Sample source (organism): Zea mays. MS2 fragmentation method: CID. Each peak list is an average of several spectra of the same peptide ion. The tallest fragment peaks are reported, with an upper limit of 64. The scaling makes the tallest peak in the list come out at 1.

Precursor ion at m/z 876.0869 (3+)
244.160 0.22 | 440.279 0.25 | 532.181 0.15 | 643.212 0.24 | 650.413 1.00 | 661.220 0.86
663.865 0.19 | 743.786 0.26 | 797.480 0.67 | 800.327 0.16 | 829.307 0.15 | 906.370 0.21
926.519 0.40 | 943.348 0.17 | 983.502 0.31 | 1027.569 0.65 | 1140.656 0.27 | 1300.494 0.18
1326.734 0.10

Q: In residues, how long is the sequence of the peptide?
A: Residue count: 23.

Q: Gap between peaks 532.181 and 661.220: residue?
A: Subtraction gives 129.039, which matches the residue mass of glutamate (E) (129.043).

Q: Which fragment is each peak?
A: y6 650.413, b6 661.220, y7 797.480, y9 1027.569, y8 926.519, y17^2 983.502, y10 1140.656, y4 440.279, b6-H2O 643.212, y2 244.160, y11^2 663.865, b12 1300.494, b9 943.348, b5 532.181, b8 829.307, y11 1326.734

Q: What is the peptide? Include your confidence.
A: AETDDEPANNGWWLTEFPLPVPK (99%)

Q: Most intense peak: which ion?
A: The ion at m/z 650.413 is y6, corresponding to the last 6 residues (PLPVPK), charge 1+.